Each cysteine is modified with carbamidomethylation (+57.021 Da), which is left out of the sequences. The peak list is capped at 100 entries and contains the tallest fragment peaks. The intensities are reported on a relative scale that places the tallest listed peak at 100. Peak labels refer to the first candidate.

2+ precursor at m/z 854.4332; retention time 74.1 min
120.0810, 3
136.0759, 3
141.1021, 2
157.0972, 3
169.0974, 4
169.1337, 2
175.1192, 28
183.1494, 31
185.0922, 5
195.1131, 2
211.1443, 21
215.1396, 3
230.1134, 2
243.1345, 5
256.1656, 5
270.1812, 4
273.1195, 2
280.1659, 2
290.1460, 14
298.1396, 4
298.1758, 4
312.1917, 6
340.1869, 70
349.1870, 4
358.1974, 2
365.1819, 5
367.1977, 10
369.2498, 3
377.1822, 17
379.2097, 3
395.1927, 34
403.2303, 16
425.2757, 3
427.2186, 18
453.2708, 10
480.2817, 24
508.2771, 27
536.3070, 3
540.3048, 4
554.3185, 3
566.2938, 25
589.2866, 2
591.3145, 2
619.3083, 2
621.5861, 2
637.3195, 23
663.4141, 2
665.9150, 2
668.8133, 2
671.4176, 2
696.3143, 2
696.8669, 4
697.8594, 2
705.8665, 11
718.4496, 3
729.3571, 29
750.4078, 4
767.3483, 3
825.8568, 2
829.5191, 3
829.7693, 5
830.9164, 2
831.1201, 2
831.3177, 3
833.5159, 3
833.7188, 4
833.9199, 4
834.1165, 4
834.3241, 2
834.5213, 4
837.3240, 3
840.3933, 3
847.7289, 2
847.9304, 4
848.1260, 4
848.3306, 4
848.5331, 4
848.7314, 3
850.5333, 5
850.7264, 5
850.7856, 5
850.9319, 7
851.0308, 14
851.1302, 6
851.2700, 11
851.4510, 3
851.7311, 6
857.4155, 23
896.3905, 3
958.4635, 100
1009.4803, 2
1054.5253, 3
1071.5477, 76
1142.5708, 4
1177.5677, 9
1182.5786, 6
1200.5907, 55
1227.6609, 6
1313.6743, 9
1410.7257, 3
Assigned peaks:
y1: 175.1192
y2: 290.1460
y3: 403.2303
y4: 566.2938
y5: 729.3571
y6: 857.4155
y7: 958.4635
y8: 1071.5477
y9: 1200.5907
y10: 1313.6743
y11: 1410.7257
y11 2+: 705.8665
b3: 298.1396
b4: 395.1927
b5: 508.2771
b6: 637.3195
b7: 750.4078
b8: 851.4510
b10: 1142.5708
y2-NH3: 273.1195
y6-NH3: 840.3933
y8-NH3: 1054.5253
y9-H2O: 1182.5786
y11-H2O 2+: 696.8669
b4-H2O: 377.1822
b6-H2O: 619.3083
a4: 367.1977
a5: 480.2817
int(SP-CO): 157.0972
int(PL-CO): 183.1494
int(SP): 185.0922
int(PL): 211.1443
int(IT): 215.1396
int(TQ): 230.1134
int(LE): 243.1345
int(SPL-H2O): 280.1659
int(SPL): 298.1758
int(PLE): 340.1869
int(SPLE): 427.2186
int(PLEI): 453.2708
int(PLEIT): 554.3185
Imm-Y: 136.0759
Shortlist:
#1 (pyro)-QVSPLEITQYYLDR 99%
Calculated mass: 1706.8516 Da
Error: +0.2 ppm
Explained intensity: 77%
Order not shown by the fragments: Q1-S3

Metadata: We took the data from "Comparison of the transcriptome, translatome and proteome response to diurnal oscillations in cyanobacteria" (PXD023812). Biological source: Synechocystis sp. PCC 6803 substr. GT-I. Sample conditions: strain: PCC 6803 substrain GT-I; material: cells; medium: BG-11; setting: turbidostat photobioreactor, artificial day-night light regime, 7% CO2. The proteins were cleaved with trypsin. Data were collected with HCD fragmentation on Q Exactive HF.